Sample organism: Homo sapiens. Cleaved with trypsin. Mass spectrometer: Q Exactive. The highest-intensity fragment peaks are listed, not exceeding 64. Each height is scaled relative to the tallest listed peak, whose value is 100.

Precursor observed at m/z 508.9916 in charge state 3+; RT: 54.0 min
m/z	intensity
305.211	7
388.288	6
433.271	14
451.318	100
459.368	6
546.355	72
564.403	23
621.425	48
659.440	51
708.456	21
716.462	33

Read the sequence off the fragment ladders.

Neutral mass 1523.953 Da (precursor m/z 508.9916, 3+).

y fragments, read from the C-terminus, starting with one water and one proton (19.018):
y1 451.318: +432.300 = K(+304.21)
y2 564.403: +113.085 = L/I
y3 621.425: +57.022 = G
y4 708.456: +87.031 = S
Gap from the last y ion to MH+: 816.50 = an unresolved gap

Starting from a proton (1.007), the b series reads from the N-terminus:
b 433.271: +432.264 = a gap that could be Q, or A + G, after taking off the terminal +304.21
b 546.355: +113.084 = L/I
b 659.440: +113.085 = L/I
b 716.462: +57.022 = G

Across the two ladders, b 716.462 to the complement of y 708.456: 101.05 = T

That gives [432.264 Da]LLGTSGLK[+304.2071]; these steps do not settle the rest. Any L could be I.

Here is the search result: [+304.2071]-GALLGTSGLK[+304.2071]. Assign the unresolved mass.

432.264: [+304.2071]-GA, 432.266 by calculation
Whole peptide: calculated 1523.953 Da, measured 1523.953.

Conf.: very strong
Fragment annotation: b2 433.27, y1 451.32, b3 546.36, y2 564.40, y3 621.43, b4 659.44, y4 708.46, b5 716.46